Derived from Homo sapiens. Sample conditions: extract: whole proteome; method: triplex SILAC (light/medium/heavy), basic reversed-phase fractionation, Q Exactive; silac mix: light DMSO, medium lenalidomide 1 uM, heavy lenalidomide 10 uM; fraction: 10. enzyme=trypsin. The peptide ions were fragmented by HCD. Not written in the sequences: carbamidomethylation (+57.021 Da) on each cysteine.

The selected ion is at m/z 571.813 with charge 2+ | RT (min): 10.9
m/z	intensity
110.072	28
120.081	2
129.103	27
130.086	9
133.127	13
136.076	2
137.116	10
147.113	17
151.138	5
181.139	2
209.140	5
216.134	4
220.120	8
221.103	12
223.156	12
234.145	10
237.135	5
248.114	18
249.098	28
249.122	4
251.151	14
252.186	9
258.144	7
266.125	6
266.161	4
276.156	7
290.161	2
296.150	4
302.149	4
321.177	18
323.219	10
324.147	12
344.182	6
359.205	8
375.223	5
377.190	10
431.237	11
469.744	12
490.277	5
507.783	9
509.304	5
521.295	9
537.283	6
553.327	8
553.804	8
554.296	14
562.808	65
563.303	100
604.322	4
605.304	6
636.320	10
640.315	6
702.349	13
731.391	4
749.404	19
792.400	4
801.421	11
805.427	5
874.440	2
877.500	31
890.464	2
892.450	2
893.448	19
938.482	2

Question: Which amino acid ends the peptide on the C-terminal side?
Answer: Lysine (K)

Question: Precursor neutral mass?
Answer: 1141.611 Da; that is (m/z − 1.00728) times 2.

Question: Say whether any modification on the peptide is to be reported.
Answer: None.

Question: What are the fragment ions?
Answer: 147.113 y1 | 234.145 y2 | 321.177 y3 | 521.295 y5 | 636.320 y6 | 749.404 y7 | 877.500 y8 | 507.783 y9++ | 266.125 b2 | 129.103 y1-H2O | 130.086 y1-NH3 | 216.134 y2-H2O | 731.391 y7-H2O | 248.114 b2-H2O | 249.098 b2-NH3 | 377.190 b3-NH3 | 490.277 b4-NH3 | 604.322 b5-H2O | 605.304 b5-NH3 | 805.427 b7-NH3 | 892.450 b8-NH3 | 562.808 prec-H2O++ | 563.303 prec-NH3++ | 266.161 int. HK | 110.072 immonium H

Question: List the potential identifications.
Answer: QHKLDTVSSK, secure, 99%

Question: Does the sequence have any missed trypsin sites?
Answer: Missed cleavages: 1; C-terminal to K3.

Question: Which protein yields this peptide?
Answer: DNA repair protein RAD50 (RAD50, Q92878), residues 836 to 845.